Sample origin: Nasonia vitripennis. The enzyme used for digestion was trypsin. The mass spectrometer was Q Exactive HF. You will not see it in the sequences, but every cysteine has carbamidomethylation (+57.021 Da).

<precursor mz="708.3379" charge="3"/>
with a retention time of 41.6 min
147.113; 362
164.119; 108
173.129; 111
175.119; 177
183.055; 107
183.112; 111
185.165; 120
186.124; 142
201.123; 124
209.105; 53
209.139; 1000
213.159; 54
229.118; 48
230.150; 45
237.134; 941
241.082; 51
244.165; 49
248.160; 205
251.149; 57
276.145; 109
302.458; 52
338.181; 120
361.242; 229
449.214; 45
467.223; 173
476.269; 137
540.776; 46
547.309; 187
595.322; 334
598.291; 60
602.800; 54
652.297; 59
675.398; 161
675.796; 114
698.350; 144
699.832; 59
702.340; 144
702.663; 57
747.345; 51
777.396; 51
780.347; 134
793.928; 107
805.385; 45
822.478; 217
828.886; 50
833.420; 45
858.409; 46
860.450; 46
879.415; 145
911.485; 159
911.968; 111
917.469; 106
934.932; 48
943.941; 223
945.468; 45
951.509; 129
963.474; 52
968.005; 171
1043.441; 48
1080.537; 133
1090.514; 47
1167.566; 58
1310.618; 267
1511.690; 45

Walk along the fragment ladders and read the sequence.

The neutral mass of the precursor (m/z 708.3379, 3+) is 2121.992 Da.

y series from the C-terminal end, starting value H2O + H+ (19.018):
y1 147.113: +128.095 = K
y2 248.160: +101.047 = T
y3 361.242: +113.082 = L/I
y4 476.269: +115.027 = D
y5 547.309: +71.040 = A
y6 675.398: +128.089 = K
y7 822.478: +147.080 = F
y8 951.509: +129.031 = E
y9 1080.537: +129.028 = E
Delta mass, final y ion to intact peptide (MH+): 1042.46 = a gap of unknown composition

b ladder, starting at 1.007 for a proton, read from the N-terminus:
b2 237.134: +236.127 = a gap (could be H + V, in either order)
b3 338.181: +101.047 = T
b4 467.223: +129.042 = E
b5 595.322: +128.099 = K
b 1043.441: +448.119 = a gap of unknown composition

Putting the steps together: [236.127 Da]TEK[448.119 Da]EEFKADLTK. This is not a full sequence. Read L as L or I.

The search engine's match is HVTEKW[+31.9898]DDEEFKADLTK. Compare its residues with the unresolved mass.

The gap of 236.127 is HV, calculated 236.127.
The gap of 448.119 is W[+31.9898]DD, calculated 448.123.
The peptide's calculated mass is 2121.985 Da.

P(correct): 90%
Assignments: 209.139 -> a_2; 237.134 -> b_2; 147.113 -> y_1; 595.322 -> b_5; 1310.618 -> y_11; 361.242 -> y_3; 943.941 -> y_15^2; 822.478 -> y_7; 248.160 -> y_2; 547.309 -> y_5; 467.223 -> b_4; 675.398 -> y_6; 702.340 -> parent-H2O^3; 476.269 -> y_4; 780.347 -> b_12-NH3^2; 1080.537 -> y_9; 951.509 -> y_8; 201.123 -> internal VT; 338.181 -> b_3; 173.129 -> internal VT-CO; 183.112 -> internal VT-H2O; 598.291 -> y_10^2; 702.663 -> parent-NH3^3; 828.886 -> y_13^2; 229.118 -> internal DL; 934.932 -> y_15-H2O^2; 1043.441 -> b_8; 540.776 -> y_9^2; 449.214 -> b_4-H2O; 230.150 -> y_2-H2O